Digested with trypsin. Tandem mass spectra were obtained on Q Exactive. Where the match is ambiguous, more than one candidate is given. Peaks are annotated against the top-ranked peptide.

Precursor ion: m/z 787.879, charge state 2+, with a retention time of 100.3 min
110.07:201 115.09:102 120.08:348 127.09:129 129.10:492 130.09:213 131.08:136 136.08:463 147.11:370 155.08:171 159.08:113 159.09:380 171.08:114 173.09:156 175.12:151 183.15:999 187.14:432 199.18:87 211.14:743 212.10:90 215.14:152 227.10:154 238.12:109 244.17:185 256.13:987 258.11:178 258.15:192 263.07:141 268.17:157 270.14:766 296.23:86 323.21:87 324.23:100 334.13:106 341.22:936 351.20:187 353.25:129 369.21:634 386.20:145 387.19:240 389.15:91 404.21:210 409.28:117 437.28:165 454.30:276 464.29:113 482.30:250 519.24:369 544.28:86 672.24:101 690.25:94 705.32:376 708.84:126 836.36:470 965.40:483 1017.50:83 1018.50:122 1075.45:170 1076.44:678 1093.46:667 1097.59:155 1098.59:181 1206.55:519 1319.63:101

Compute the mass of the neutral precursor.
Subtract 1.00728 from the m/z and multiply the result by 2: 1573.743 Da.

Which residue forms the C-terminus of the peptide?
Lysine, written K.

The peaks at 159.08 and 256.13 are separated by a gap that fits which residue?
Here the gap is 97.05, a match for proline (P) with its residue mass of 97.05.

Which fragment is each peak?
127.09  internal-GP-CO
129.10  y_1-H2O
130.09  y_1-NH3
131.08  a_2
147.11  y_1
155.08  internal-GP
159.08  b_2
159.09  immonium W
183.15  internal-PL-CO
211.14  internal-PL
238.12  b_3-H2O
256.13  b_3
258.11  internal-QE
258.15  y_2-H2O
268.17  internal-GPL
324.23  internal-PLI
341.22  a_4
351.20  b_4-H2O
369.21  b_4
386.20  y_3-H2O
387.19  y_3-NH3
389.15  internal-QEM
404.21  y_3
454.30  a_5
464.29  b_5-H2O
482.30  b_5
519.24  y_4
705.32  y_5
708.84  y_11^2
836.36  y_6
965.40  y_7
1075.45  y_8-H2O
1076.44  y_8-NH3
1093.46  y_8
1206.55  y_9
1319.63  y_10

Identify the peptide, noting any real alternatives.
1. TGPLIQEMWDQEK: 0.99